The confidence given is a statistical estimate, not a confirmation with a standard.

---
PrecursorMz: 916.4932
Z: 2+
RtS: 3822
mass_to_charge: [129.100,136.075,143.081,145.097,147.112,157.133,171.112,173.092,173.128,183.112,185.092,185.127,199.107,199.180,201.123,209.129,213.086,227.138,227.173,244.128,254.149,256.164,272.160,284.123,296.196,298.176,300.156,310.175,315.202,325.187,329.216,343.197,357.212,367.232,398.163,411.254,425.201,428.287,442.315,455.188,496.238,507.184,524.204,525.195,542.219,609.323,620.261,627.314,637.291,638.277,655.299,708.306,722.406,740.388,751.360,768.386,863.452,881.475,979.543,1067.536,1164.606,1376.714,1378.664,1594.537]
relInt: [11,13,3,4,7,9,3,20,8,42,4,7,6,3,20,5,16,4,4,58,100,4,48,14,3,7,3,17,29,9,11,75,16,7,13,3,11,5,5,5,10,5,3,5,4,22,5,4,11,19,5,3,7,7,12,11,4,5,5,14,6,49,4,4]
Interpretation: VTAAIPDANGSLLLADYK 99%
Modified residues: none | Molecular formula: C82H134N20O27 | Calculated mass: 1830.9727 Da | Precursor mass error: -0.5 ppm | Share of listed intensity explained: 78% | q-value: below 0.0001 | From protein: 6-bladed beta-propeller (HMPREF9195_01693, A0AA87TE89)
Ion assignments: 129.100 y1-H2O, 136.075 Imm-Y, 143.081 int(AA), 145.097 int(TA-CO), 147.112 y1, 157.133 int(AI-CO), 173.092 int(TA), 173.128 a2, 183.112 b2-H2O, 185.092 int(PD-CO), 185.127 int(AI), 199.180 int(LL-CO), 201.123 b2, 213.086 int(PD), 227.173 int(LL), 244.128 int(TAA), 254.149 b3-H2O, 256.164 int(AAI), 272.160 b3, 284.123 int(PDA), 300.156 int(LAD), 310.175 y2, 315.202 a4, 325.187 b4-H2O, 343.197 b4, 357.212 int(TAAI), 398.163 int(PDAN), 425.201 y3, 455.188 int(PDANG), 496.238 y4, 542.219 int(PDANGS), 609.323 y5, 722.406 y6, 979.543 y9, 1376.714 y13

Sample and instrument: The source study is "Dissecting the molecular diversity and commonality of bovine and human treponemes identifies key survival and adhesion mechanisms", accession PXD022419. Experimental condition: material: cell pellet. Peptides were produced with trypsin as the protease. Instrument: Q Exactive.